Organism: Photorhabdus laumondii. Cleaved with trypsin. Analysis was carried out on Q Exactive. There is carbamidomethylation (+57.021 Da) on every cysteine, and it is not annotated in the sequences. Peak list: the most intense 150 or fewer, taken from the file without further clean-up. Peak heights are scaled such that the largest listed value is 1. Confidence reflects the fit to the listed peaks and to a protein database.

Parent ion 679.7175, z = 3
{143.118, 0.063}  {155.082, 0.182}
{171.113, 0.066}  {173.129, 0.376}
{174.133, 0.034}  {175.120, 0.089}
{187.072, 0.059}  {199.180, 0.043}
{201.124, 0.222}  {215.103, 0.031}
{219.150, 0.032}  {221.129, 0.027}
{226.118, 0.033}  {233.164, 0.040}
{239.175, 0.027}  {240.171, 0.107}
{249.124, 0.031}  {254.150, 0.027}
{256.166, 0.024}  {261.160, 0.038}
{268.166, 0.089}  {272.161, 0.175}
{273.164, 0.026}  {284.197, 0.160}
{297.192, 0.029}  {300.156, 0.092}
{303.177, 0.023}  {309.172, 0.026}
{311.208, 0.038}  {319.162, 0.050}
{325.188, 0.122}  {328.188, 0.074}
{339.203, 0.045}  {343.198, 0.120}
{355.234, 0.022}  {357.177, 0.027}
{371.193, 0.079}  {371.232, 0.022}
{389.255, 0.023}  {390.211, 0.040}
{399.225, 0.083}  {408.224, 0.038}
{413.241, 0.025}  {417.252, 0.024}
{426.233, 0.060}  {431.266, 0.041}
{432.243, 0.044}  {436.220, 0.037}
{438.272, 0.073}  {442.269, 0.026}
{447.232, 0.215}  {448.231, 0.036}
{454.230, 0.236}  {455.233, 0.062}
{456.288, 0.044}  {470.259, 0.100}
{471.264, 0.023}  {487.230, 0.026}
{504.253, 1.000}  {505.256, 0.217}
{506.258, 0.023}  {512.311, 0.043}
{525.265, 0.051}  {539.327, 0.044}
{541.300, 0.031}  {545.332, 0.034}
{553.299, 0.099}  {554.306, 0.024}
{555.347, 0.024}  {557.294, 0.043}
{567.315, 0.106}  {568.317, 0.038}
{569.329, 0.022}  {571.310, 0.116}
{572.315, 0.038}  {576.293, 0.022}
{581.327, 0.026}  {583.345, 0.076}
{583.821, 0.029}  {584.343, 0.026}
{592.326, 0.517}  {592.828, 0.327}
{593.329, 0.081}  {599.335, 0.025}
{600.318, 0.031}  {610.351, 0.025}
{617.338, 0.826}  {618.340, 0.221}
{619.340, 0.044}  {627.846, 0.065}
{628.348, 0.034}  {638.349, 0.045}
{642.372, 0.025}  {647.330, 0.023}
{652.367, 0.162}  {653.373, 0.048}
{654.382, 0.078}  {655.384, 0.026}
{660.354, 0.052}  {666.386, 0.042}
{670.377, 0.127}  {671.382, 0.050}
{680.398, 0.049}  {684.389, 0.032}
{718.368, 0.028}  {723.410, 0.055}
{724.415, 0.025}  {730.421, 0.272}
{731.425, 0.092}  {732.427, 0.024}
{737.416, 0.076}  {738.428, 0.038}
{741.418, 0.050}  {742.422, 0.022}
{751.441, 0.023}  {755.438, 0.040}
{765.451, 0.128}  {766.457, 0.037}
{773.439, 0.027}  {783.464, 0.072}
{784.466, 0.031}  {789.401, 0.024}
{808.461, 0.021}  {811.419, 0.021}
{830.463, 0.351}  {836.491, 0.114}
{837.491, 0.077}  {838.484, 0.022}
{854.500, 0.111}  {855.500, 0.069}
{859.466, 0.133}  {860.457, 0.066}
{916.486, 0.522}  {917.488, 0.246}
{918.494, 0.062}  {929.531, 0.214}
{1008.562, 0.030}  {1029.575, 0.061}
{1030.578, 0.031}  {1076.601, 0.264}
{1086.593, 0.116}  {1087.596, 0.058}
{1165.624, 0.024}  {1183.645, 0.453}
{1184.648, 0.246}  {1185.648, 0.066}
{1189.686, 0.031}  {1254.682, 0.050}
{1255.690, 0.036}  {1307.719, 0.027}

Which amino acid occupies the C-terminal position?
Arginine, symbol R.

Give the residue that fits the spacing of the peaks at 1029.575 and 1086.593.
The separation is 57.018, consistent with glycine (G) at residue mass 57.021.

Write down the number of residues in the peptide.
Its length is 21 residues.

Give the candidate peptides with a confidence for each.
TVAALDVLAPGIGEIIGGSQR (prob. 0.99)

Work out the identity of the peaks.
155.08 (internal PG); 173.13 (a2); 174.13 (a2 13C); 175.12 (y1); 187.07 (internal GE); 201.12 (b2); 215.10 (internal DV); 226.12 (internal APG); 254.15 (b3-H2O); 256.17 (internal AAL); 268.17 (internal PGI); 272.16 (b3); 273.16 (b3 13C); 300.16 (internal ALD); 303.18 (y2); 309.17 (y6^2); 325.19 (b4-H2O); 328.19 (internal LDV); 339.20 (internal LAPG); 343.20 (b4); 355.23 (internal VAAL); 357.18 (internal GIGE); 371.19 (internal AALD); 390.21 (y3); 399.23 (internal ALDV); 413.24 (internal IGEI); 438.27 (b5-H2O); 447.23 (y4); 448.23 (y4 13C); 454.23 (internal PGIGE); 455.23 (internal PGIGE 13C); 487.23 (y5-NH3); 504.25 (y5); 505.26 (y5 13C); 506.26 (y5 13C2); 553.30 (b6-H2O); 554.31 (b6-H2O 13C); 567.32 (internal PGIGEI); 568.32 (internal PGIGEI 13C); 569.33 (internal PGIGEI 13C2); 571.31 (b6); 572.32 (b6 13C); 592.33 (y12^2); 592.83 (y12^2 13C); 593.33 (y12^2 13C2); 617.34 (y6); 618.34 (y6 13C); 619.34 (y6 13C2); 627.85 (y13^2); 628.35 (y13^2 13C); 652.37 (b7-H2O); 653.37 (b7-H2O 13C); 670.38 (b7); 671.38 (b7 13C); 684.39 (y14^2); 730.42 (y7); 731.43 (y7 13C); 732.43 (y7 13C2); 765.45 (b8-H2O); 766.46 (b8-H2O 13C); 783.46 (b8); 784.47 (b8 13C); 836.49 (b9-H2O); 837.49 (b9-H2O 13C); 838.48 (b9-H2O 13C2); 854.50 (b9); 855.50 (b9 13C); 859.47 (y8); 860.46 (y8 13C); 916.49 (y9); 917.49 (y9 13C); 918.49 (y9 13C2); 1029.58 (y10); 1030.58 (y10 13C); 1086.59 (y11); 1087.60 (y11 13C); 1165.62 (y12-H2O); 1183.65 (y12); 1184.65 (y12 13C); 1185.65 (y12 13C2); 1254.68 (y13); 1255.69 (y13 13C); 1307.72 (b14)
Probably co-isolated: GLIFVGLDIIGDK, 2+, precursor 680.40. Ions: 171.11 (b2); 284.20 (b3); 319.16 (y3); 431.27 (b4); 432.24 (y4); 545.33 (y5); 660.35 (y6); 773.44 (y7); 830.46 (y8); 929.53 (y9); 1076.60 (y10); 1189.69 (y11)